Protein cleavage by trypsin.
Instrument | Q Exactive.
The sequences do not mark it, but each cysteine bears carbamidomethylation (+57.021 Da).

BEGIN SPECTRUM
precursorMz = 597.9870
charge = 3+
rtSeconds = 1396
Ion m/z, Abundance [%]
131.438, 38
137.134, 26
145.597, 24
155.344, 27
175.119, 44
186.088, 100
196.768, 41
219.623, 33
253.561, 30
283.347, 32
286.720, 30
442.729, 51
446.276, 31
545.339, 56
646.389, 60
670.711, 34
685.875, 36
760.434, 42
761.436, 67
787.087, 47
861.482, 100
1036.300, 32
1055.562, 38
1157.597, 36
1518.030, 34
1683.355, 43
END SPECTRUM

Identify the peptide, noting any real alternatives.
1. ANVHTLTGHTNTVATVR (prob. 0.99)

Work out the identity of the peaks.
175.119,y1
446.276,y4
545.339,y5
646.389,y6
760.434,y7
861.482,y8
1055.562,y10
685.875,y13^2+
186.088,b2

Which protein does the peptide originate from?
Pleiotropic regulator 1 (plrg1, A0A8C4INM6), residues 318 to 334.

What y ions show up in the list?
y1, y4, y5, y6, y7, y8, y10 and y13.